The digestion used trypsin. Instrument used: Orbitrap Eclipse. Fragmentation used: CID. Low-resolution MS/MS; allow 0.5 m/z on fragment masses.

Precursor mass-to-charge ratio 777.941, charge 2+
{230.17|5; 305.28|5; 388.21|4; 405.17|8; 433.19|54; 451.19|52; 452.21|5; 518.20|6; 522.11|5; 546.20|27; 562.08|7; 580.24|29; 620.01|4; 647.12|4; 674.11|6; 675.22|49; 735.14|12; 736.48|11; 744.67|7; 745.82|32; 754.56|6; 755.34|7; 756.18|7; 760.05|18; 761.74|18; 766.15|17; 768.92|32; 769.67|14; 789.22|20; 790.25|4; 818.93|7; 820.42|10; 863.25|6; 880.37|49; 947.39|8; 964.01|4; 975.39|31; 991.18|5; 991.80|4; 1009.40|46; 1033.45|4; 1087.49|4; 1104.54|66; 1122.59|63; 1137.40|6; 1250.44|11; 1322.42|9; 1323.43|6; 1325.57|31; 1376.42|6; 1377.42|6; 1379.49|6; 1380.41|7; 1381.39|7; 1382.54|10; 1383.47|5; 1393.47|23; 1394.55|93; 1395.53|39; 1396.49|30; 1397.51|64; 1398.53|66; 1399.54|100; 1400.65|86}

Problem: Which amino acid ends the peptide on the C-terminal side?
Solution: It is lysine (K).

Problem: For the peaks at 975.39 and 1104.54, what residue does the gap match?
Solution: gap=129.15; residue=glutamate (E); residue mass=129.04

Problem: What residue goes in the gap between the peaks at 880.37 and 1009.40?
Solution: The gap is 129.03, which matches glutamate (E), residue mass 129.04.

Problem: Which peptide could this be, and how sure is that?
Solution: [TMTpro]-QIENWEK[TMTpro]
Reliability: very strong, 99%
Could also be: none

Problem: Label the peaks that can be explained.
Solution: 451.19 (y1), 580.24 (y2), 766.15 (y3), 880.37 (y4), 1009.40 (y5), 1122.59 (y6), 433.19 (b1), 546.20 (b2), 675.22 (b3), 789.22 (b4), 975.39 (b5), 1104.54 (b6), 863.25 (y4-NH3), 1087.49 (b6-NH3), 405.17 (a1), 518.20 (a2), 947.39 (a5), 768.92 (parent-H2O^2+), 769.67 (parent-NH3^2+), 452.21 (y1 M+1), 790.25 (b4 M+1)

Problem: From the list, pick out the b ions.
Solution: b1, b2, b3, b4, b5 and b6.

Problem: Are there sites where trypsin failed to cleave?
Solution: No site was missed.

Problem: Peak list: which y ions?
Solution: y1, y2, y3, y4, y5 and y6.